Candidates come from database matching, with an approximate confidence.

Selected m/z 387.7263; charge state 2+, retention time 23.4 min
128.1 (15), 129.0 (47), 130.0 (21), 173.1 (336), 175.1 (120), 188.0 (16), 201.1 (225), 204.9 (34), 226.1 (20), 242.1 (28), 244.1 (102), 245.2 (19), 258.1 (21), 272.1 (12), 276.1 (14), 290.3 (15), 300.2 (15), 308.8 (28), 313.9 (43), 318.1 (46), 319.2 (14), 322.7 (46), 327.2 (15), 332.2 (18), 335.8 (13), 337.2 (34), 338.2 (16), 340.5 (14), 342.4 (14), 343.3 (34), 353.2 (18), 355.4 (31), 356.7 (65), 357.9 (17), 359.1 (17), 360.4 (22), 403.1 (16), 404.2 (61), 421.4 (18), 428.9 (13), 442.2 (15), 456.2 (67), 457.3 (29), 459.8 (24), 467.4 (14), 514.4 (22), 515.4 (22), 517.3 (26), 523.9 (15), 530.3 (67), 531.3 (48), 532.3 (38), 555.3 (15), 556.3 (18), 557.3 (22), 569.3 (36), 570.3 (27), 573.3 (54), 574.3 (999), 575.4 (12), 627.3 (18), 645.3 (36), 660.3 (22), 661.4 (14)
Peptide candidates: {"TVGLQTR": "leaning"}
Identified fragments:
* 173.1 = a2
* 175.1 = y1
* 201.1 = b2
* 404.2 = y3
* 517.3 = y4
* 557.3 = y5-NH3
* 574.3 = y5
* 575.4 = y5 isotope

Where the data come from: Species listed for the study: Mus musculus and Rattus norvegicus. The sample: material: brain membrane fraction; treatment: affinity purification with anti-TAFA2; method: Orbitrap Elite, CID top10. The digestion used trypsin. The experiment used CID for fragmentation. Fragment masses are of low resolution, good to about 0.5 m/z.